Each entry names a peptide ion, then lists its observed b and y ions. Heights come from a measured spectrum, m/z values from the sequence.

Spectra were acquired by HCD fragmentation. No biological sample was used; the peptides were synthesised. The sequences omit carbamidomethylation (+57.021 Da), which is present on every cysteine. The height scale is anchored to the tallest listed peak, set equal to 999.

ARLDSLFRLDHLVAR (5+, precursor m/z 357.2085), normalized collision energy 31
  175.119;462 = y1
  228.146;558 = b2
  228.632;31 = b4++
  229.658;32 = y4++
  246.156;318 = y2
  298.187;166 = y5++
  341.230;149 = b3
  345.224;999 = y3
  376.221;232 = y9+++
  412.243;38 = y7++
  413.916;66 = y10+++
  442.926;94 = y11+++
  456.257;261 = b4
  458.309;598 = y4
  481.269;54 = y12+++
  490.293;55 = y8++
  543.289;94 = b5
  563.828;373 = y9++
  594.330;54 = b10++
  595.367;149 = y5
  620.370;114 = y10++
  663.886;55 = y11++
  710.394;30 = y6
  823.478;28 = y7

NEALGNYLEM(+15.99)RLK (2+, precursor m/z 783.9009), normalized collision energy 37
  147.113;36 = y1
  244.093;999 = b2
  260.197;24 = y2
  315.130;704 = b3
  416.298;51 = y3
  428.214;18 = b4
  563.333;55 = y4
  570.298;19 = y9++
  626.840;27 = y10++
  662.358;21 = y11++
  692.376;68 = y5
  762.342;13 = b7
  805.460;66 = y6
  968.523;41 = y7
  1082.566;29 = y8
  1139.588;119 = y9
  1252.672;44 = y10
  1323.709;22 = y11

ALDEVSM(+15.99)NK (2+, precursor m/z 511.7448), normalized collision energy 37
  147.113;717 = y1
  185.128;913 = b2
  261.156;607 = y2
  300.155;419 = b3
  408.191;320 = y3
  495.223;999 = y4
  594.292;409 = y5
  723.334;438 = y6
  838.361;959 = y7

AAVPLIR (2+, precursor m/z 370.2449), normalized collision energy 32
  143.081;190 = b2
  175.119;165 = y1
  242.150;23 = b3
  249.674;287 = y4++
  288.203;106 = y2
  299.208;3 = y5++
  339.203;1 = b4
  401.287;178 = y3
  452.287;8 = b5
  498.340;999 = y4
  565.371;20 = b6
  597.408;84 = y5
  668.445;22 = y6

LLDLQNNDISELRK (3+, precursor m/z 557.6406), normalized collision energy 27
  147.113;80 = y1
  227.175;188 = b2
  342.202;97 = b3
  544.788;85 = y9++
  608.818;141 = y10++
  632.373;98 = y5
  665.360;153 = y11++
  722.873;999 = y12++
  779.415;262 = y13++
  974.527;30 = y8
  1088.569;32 = y9